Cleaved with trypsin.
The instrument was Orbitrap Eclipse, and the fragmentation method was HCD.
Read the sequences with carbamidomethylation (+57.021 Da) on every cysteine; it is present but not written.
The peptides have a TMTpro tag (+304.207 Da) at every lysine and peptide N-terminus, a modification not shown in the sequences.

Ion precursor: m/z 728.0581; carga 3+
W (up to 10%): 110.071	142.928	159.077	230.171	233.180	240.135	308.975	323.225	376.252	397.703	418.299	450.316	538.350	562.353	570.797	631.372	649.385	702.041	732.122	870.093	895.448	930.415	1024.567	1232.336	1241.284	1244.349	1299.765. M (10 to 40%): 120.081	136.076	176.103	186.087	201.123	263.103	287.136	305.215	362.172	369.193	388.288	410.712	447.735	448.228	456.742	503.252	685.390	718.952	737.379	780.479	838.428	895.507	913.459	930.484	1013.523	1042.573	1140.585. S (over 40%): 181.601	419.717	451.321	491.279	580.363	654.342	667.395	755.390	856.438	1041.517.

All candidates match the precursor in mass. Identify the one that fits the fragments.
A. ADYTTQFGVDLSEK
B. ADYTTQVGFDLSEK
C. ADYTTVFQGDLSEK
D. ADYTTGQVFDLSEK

ADYTTGQVFDLSEK (D). The number of matched b and y ions is 10 for A, 12 for B, 10 for C and 14 for D.

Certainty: 99%
Fragment annotation: 120.081 (immonium F); 136.076 (immonium Y); 159.077 (internal TG); 186.087 (internal GQ); 201.123 (internal LS); 263.103 (internal FD); 287.136 (internal TGQ); 305.215 (tag ion); 362.172 (internal VFD); 376.252 (b1+); 451.321 (y1+); 491.279 (b2+); 562.353 (y2-H2O+); 580.363 (y2+); 649.385 (y3-H2O+); 654.342 (b3+); 667.395 (y3+); 737.379 (b4-H2O+); 755.390 (b4+); 780.479 (y4+); 838.428 (b5-H2O+); 856.438 (b5+); 895.448 (b6-H2O+); 895.507 (y5+); 913.459 (b6+); 1013.523 (a7+); 1024.567 (y6-H2O+); 1041.517 (b7+); 1042.573 (y6+); 1140.585 (b8+)